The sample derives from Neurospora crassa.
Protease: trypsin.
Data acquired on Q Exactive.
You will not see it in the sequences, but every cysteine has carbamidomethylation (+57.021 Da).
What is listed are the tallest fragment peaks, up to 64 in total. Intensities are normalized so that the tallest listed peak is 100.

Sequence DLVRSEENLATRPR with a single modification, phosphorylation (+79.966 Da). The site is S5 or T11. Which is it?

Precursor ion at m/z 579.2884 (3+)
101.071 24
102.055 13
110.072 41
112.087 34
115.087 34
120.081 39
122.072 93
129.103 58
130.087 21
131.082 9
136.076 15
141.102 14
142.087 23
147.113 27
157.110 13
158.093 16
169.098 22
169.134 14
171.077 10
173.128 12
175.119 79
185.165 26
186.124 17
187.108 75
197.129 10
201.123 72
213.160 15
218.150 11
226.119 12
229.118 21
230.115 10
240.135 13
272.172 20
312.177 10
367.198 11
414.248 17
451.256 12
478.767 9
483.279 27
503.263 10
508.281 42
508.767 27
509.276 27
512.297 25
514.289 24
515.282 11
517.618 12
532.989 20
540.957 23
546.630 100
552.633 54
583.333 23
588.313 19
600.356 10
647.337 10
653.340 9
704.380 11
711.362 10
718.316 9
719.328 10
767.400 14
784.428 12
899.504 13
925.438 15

When tested against y7++ at 414.248, y8++ at 478.767 and y5 at 600.356, the placement at S5 holds and the placement at T11 does not. It sits on S5: DLVRS[Phospho]EENLATRPR.

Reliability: 99%
Fragment annotation:
| m/z | ion |
|---|---|
| 175.119 | y1 |
| 272.172 | y2 |
| 600.356 | y5 |
| 414.248 | y7++ |
| 478.767 | y8++ |
| 229.118 | b2 |
| 157.110 | y1-H2O |
| 158.093 | y1-NH3 |
| 512.297 | y4-NH3 |
| 583.333 | y5-NH3 |
| 925.438 | b8-H3PO4 |
| 201.123 | a2 |
| 546.630 | precursor-H3PO4+++ |
| 102.055 | imm. E |
| 112.087 | imm. R-NH3 |